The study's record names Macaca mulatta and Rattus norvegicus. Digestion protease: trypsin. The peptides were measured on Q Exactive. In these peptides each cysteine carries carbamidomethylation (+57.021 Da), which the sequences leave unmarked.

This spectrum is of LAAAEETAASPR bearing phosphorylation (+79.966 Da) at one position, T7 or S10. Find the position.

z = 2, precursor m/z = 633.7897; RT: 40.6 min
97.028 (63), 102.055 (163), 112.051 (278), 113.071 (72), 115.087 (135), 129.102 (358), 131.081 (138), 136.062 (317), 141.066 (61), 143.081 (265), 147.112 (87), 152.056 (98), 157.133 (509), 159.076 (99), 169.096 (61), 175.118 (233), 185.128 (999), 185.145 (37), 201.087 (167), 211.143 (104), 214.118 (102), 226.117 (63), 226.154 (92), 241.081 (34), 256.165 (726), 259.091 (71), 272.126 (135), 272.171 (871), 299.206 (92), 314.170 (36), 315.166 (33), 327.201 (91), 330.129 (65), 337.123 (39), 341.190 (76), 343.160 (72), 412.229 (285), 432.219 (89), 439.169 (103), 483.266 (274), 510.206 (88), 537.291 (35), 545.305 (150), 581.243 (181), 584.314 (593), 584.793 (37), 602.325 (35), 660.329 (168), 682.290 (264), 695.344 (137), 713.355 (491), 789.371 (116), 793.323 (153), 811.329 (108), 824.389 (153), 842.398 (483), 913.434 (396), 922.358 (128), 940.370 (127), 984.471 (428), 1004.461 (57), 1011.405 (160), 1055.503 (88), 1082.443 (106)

For y3 at 439.169, y4 at 510.206 and y5 at 581.243, S10 gives a match and placement on T7 gives none. Position of the modification: S10. Written out: LAAAEETAAS[Phospho]PR.

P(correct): 0.99
Annotation: y1 175.118, y2 272.171, y3 439.169, y4 510.206, y5 581.243, y6 682.290, y7 811.329, y8 940.370, y9 1011.405, y10 1082.443, b2 185.128, b3 256.165, b4 327.201, y3-H3PO4 341.190, y4-H3PO4 412.229, y5-H3PO4 483.266, y6-H3PO4 584.314, y7-H3PO4 713.355, y7-H2O 793.323, y8-H3PO4 842.398, y8-H2O 922.358, y9-H3PO4 913.434, y10-H3PO4 984.471, y11-H3PO4 1055.503, a2 157.133, a4 299.206, int(AA-CO) 115.087, int(AA) 143.081, int(AE) 201.087, int(AAA) 214.118, int(EE-H2O) 241.081, int(EE) 259.091, int(AEE) 330.129, int(AAAE) 343.160, immonium E 102.055